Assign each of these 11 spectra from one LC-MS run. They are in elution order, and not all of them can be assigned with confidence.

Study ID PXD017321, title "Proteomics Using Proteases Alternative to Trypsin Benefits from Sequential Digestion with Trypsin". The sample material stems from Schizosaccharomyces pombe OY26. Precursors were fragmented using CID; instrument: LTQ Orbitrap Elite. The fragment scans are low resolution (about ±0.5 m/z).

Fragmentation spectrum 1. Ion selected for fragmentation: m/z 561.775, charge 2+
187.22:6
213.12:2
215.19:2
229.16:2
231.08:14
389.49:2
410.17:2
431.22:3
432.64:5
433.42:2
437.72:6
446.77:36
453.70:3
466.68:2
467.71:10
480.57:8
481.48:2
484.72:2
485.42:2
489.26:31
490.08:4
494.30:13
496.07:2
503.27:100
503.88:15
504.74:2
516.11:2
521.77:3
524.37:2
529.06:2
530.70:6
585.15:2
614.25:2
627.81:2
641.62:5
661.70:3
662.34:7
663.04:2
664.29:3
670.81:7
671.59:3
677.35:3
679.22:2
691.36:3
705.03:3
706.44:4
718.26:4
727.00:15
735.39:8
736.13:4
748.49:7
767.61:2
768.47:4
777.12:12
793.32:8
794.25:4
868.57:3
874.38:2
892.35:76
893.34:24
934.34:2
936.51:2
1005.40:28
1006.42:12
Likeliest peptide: DAHPGGEEVLV (very high, 98%)
Explained intensity: 58%
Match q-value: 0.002
Peaks accounted for: 213.12 y2-H2O; 231.08 y2; 446.77 b9²⁺; 494.30 b10-H2O²⁺; 503.27 b10²⁺; 664.29 b7; 793.32 b8; 794.25 b8 13C; 874.38 b9-H2O; 892.35 b9; 893.34 b9 13C; 1005.40 b10; 1006.42 b10 13C

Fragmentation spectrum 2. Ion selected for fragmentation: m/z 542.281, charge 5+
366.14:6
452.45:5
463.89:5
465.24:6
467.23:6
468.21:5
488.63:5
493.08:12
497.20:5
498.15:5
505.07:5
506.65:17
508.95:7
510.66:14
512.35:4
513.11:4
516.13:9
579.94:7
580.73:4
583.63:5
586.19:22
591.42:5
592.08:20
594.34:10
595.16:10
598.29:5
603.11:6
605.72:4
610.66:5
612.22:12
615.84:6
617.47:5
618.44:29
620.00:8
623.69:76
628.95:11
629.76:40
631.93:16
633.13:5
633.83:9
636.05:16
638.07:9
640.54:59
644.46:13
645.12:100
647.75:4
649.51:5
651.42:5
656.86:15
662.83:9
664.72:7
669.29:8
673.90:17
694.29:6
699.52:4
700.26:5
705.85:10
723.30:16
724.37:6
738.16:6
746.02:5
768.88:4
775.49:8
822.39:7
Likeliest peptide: DHLVEEVLEARLKGDKEARGQNSN (high, 90%)
Explained intensity: 11%
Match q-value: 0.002
Peaks accounted for: 366.14 b3; 465.24 b4; 594.34 b5; 629.76 y17³⁺; 723.30 b6; 724.37 b6 13C

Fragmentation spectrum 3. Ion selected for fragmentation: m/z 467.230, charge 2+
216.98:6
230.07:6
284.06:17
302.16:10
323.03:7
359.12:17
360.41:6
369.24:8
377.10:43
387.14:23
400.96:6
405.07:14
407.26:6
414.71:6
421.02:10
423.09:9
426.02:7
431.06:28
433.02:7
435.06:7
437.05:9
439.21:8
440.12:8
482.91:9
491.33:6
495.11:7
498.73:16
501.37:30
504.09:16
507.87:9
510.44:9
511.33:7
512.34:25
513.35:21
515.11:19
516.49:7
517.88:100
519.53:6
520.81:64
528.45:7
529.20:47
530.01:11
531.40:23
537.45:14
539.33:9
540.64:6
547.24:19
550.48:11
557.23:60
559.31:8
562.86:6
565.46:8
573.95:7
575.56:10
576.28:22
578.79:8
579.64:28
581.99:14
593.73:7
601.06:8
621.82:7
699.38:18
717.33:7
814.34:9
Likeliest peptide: DTGIAVEGAT (moderate, 80%)
Peaks accounted for: 216.98 b2; 230.07 y3-H2O; 359.12 a4 or y4-H2O; 369.24 b4-H2O; 377.10 y4; 387.14 b4; 440.12 b5-H2O; 539.33 b6-H2O; 547.24 y6; 557.23 b6; 717.33 y8; 814.34 b9

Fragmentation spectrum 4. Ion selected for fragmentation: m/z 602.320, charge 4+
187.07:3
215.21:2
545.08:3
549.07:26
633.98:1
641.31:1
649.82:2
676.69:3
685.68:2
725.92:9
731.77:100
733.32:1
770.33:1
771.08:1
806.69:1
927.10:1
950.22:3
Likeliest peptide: DAWGIFRVHAFEKIEQFVLT (low, 55%)
Peaks accounted for: 187.07 b2; 731.77 y12²⁺

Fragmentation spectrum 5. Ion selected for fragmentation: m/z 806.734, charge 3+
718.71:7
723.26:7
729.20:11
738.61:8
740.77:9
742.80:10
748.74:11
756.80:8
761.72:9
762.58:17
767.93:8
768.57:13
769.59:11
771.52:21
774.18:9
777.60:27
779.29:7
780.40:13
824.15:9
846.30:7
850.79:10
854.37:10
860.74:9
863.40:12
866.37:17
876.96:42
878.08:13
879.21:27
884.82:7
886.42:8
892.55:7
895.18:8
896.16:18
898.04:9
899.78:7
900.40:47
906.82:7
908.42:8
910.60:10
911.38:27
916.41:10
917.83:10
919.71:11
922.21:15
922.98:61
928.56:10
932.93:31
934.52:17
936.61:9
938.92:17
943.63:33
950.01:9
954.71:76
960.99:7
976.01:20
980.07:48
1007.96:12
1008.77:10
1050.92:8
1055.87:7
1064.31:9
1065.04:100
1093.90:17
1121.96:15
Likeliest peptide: DIYAHANSTNVLGSRMLNGLGGSA (low, 45%)
Peaks accounted for: 774.18 y16²⁺; 1007.96 b19²⁺

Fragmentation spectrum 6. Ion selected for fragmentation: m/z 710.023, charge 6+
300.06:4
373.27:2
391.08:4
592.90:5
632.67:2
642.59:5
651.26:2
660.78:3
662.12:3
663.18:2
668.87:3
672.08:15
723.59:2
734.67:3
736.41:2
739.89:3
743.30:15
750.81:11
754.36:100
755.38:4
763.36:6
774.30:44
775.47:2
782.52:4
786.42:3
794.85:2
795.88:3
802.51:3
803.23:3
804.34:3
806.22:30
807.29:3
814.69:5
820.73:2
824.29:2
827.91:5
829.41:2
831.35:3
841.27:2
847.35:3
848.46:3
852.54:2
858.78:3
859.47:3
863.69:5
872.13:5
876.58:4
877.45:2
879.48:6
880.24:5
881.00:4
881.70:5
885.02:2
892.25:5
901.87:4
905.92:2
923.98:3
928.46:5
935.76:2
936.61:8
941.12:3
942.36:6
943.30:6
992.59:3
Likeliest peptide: DDC(cam)VGPEVEKAC(cam)KEAKGGEVILLENLRFHIEEEGSAKV (high, 90%)
Explained intensity: 5%
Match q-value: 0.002
Peaks accounted for: 391.08 b3; 672.08 b12-H2O²⁺; 848.46 y8

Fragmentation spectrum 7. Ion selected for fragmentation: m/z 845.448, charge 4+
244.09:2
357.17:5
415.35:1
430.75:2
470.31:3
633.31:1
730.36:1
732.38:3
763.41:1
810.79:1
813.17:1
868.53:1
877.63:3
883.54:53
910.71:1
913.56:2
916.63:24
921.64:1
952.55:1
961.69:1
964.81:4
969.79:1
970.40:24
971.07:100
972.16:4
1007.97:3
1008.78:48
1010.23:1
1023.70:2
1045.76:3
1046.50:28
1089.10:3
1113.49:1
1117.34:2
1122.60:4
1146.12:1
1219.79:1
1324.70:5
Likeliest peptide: DQLIYVPLPDEEARFSILQTQLRHTPVAE (high, 90%)
Explained intensity: 33%
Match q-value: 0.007
Peaks accounted for: 357.17 b3; 470.31 b4; 732.38 b6; 883.54 y23³⁺; 916.63 y24³⁺; 970.40 y25³⁺

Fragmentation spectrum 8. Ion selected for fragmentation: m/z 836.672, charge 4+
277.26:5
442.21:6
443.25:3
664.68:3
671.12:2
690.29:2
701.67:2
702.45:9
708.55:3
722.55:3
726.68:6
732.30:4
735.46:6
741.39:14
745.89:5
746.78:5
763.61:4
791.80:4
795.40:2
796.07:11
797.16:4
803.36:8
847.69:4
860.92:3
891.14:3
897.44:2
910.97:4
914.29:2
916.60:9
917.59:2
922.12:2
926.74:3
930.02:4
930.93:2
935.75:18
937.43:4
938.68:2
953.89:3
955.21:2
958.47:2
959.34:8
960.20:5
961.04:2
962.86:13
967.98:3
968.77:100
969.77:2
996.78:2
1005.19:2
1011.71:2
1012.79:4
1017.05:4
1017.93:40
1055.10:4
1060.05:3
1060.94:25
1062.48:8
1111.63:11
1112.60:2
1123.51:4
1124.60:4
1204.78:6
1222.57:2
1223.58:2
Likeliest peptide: DC(cam)GPKSSAKFAEVITTSKTIVWNGPAGVFEF (high, 90%)
Explained intensity: 17%
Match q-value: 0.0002
Peaks accounted for: 442.21 y3; 702.45 b20-H2O³⁺ or b20-NH3³⁺; 732.30 b7; 741.39 b21³⁺; 796.07 b15²⁺; 803.36 b8; 916.60 b26³⁺; 937.43 y9; 1005.19 b19²⁺; 1123.51 y10; 1222.57 y11; 1223.58 y11 13C

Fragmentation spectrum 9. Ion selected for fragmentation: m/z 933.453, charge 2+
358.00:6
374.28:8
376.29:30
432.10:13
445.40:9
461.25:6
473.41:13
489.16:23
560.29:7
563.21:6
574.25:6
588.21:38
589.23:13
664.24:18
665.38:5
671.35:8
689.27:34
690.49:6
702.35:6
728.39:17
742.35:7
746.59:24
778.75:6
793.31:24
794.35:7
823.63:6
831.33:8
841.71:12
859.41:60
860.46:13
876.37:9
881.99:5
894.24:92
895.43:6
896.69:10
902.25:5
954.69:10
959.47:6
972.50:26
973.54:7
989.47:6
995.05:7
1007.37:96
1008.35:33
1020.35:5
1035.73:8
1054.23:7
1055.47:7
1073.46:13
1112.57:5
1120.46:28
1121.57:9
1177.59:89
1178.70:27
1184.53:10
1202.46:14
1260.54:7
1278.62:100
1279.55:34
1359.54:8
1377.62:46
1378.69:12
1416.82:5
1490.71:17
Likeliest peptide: DPYLVTGIITETMFEH (very high, 99%)
Explained intensity: 86%
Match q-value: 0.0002
Peaks accounted for: 358.00 b3-H2O; 376.29 b3; 432.10 y3; 461.25 a4; 489.16 b4; 560.29 a5; 563.21 y4; 588.21 b5; 589.23 b5 13C; 664.24 y5; 665.38 y5 13C; 671.35 b6-H2O; 689.27 b6; 728.39 b7-H2O; 793.31 y6; 794.35 y6 13C; 831.33 a8; 859.41 b8; 860.46 b8 13C; 876.37 y7-H2O or y15²⁺; 894.24 y7; 895.43 y7 13C; 972.50 b9; 973.54 b9 13C; 989.47 y8-H2O; 1007.37 y8; 1008.35 y8 13C; 1055.47 b10-H2O; 1073.46 b10; 1120.46 y9; 1121.57 y9 13C; 1177.59 y10; 1178.70 y10 13C; 1184.53 b11-H2O; 1202.46 b11; 1260.54 y11-H2O; 1278.62 y11; 1279.55 y11 13C; 1359.54 y12-H2O; 1377.62 y12; 1378.69 y12 13C; 1490.71 y13

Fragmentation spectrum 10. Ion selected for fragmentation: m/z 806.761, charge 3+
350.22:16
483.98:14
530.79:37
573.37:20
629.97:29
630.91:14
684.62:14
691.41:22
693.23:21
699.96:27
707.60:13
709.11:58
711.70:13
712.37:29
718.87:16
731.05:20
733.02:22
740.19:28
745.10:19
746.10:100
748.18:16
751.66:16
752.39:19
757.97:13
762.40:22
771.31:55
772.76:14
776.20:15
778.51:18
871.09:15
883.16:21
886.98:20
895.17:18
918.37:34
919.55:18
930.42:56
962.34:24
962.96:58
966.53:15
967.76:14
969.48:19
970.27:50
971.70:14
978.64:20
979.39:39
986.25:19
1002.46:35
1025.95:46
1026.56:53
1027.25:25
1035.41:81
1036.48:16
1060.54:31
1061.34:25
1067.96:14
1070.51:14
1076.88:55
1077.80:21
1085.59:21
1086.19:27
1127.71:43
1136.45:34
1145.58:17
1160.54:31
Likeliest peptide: DEFEQLGVKVLGTPIDTIITTE (high, 90%)
Explained intensity: 26%
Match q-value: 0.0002
Peaks accounted for: 350.22 y3; 573.37 b10²⁺; 629.97 b11²⁺; 699.96 b13-H2O²⁺; 709.11 b13²⁺; 762.40 b6; 918.37 b8; 919.55 b8 13C; 978.64 b18²⁺; 1002.46 y9; 1035.41 b19²⁺; 1085.59 b20²⁺ or y10-H2O; 1136.45 b21²⁺; 1145.58 b10; 1160.54 y11

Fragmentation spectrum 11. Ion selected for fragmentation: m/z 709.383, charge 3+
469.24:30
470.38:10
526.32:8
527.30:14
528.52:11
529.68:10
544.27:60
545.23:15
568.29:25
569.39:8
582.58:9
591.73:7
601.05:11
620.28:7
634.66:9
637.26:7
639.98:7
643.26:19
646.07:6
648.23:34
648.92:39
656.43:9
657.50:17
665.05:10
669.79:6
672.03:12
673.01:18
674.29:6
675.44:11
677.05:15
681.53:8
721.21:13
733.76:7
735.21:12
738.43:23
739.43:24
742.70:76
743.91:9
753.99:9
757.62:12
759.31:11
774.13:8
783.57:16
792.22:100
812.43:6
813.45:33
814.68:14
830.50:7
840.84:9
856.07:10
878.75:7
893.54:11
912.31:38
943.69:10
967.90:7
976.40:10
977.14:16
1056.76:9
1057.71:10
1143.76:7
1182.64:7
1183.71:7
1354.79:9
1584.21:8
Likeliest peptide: DILSDGAASLIGSLGLVPSANVG (high, 90%)
Explained intensity: 46%
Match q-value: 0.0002
Peaks accounted for: 526.32 b5-H2O or y6-H2O; 544.27 y6 or b5; 591.73 b13-H2O²⁺; 601.05 b13²⁺; 639.98 y14-H2O²⁺; 643.26 y7; 648.23 b14-H2O²⁺; 657.50 b14²⁺; 677.05 b15-H2O²⁺; 738.43 y8-H2O; 739.43 y8-NH3; 742.70 b16²⁺; 792.22 b17²⁺; 812.43 b9-H2O; 813.45 y9; 830.50 b9; 976.40 b21²⁺; 1182.64 b13-H2O